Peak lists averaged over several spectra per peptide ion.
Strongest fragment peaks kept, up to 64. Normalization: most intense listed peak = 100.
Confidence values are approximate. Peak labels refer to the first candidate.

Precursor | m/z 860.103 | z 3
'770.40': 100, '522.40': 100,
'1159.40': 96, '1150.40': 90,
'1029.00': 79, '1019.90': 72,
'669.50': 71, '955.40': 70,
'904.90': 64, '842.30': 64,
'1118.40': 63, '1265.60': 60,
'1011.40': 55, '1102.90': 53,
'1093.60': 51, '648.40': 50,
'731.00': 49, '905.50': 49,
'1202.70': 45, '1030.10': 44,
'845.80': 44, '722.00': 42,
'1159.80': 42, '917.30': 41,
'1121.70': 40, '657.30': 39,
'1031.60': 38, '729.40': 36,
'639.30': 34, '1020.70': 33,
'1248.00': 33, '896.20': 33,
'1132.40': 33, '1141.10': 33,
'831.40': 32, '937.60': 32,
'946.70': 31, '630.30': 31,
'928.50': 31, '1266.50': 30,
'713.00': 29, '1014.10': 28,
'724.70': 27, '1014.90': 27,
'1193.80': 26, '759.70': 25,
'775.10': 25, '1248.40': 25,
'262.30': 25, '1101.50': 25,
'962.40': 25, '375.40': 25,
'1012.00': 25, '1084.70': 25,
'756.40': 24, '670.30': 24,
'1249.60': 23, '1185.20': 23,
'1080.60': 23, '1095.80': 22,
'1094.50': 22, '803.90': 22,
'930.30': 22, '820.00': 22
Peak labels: {"262.30": "y2+", "375.40": "y3+", "522.40": "y4+", "669.50": "y5+", "770.40": "y6+", "917.30": "y7+", "1031.60": "y8+", "1118.40": "y9+", "1265.60": "y10+", "657.30": "b13++", "731.00": "b14++", "904.90": "b17++", "955.40": "b18++", "1029.00": "b19++", "1102.90": "b20++", "1159.40": "b21++", "1202.70": "b22++", "1101.50": "y9-NH3+", "962.40": "y17-H2O++", "1193.80": "b22-H2O++", "831.40": "b16++ or y22+++", "1266.50": "y10+ isotope"}
Candidate: SLVSHISSSNTSLFSNFTFFLSR
Probability correct: 99%
Other candidates: none found
Monoisotopic mass: 2577.2864 Da | Matched intensity: 44% | Bonds covered: 10 of 22 | Species: Schizosaccharomyces pombe

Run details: Source organism: Schizosaccharomyces pombe. Fragmentation method: CID. MS2 resolution: low (0.5 m/z tolerance).